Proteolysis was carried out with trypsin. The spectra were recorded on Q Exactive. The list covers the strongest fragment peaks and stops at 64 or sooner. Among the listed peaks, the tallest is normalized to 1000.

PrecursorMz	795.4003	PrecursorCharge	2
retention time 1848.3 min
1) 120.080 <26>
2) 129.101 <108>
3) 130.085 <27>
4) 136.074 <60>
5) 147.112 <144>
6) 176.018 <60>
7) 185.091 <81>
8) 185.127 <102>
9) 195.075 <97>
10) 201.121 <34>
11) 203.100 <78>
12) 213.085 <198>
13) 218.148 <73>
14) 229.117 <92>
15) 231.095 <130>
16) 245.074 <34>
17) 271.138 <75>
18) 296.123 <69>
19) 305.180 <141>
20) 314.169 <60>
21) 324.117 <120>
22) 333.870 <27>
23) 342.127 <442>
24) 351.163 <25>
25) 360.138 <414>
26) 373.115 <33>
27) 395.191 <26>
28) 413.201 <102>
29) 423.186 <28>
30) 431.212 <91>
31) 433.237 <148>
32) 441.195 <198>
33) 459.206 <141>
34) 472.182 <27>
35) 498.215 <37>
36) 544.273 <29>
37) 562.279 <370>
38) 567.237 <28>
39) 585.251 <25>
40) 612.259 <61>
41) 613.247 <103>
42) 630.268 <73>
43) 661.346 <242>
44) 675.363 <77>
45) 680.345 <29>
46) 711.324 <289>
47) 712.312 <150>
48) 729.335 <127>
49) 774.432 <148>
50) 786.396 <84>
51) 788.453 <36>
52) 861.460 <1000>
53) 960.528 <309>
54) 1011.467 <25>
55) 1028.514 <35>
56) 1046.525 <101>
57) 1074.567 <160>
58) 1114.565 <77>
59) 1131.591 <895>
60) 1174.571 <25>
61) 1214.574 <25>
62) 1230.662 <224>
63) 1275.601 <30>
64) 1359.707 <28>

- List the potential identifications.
  ETEVGNVSLVEQSAK (99%)

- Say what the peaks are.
  861.460 y8
1131.591 y11
342.127 b3-H2O
360.138 b3
562.279 y5
960.528 y9
711.324 b7-H2O
661.346 y6
1230.662 y12
441.195 b4-H2O
213.085 b2-H2O
1074.567 y10
712.312 b7-NH3
774.432 y7
433.237 y4
147.112 y1
459.206 b4
305.180 y3
231.095 b2
729.335 b7
129.101 y1-H2O
613.247 b6-NH3
229.117 internal-EV
431.212 a4
786.396 parent-H2O^2+
203.100 a2
1114.565 y11-NH3
271.138 internal-VGN
630.268 b6
218.148 y2
612.259 b6-H2O
498.215 b5-H2O
1028.514 b10
201.121 y2-NH3
544.273 y5-H2O
1359.707 y13
130.085 y1-NH3

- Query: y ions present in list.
  y1, y2, y3, y4, y5, y6, y7, y8, y9, y10, y11, y12 and y13.

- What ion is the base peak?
  The peak at m/z 861.460 belongs to y8, i.e. the last 8 residues (SLVEQSAK), charge 1+.

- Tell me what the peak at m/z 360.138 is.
  The signal at m/z 360.138 is annotated b3: the first 3 residues (ETE), charge 1+.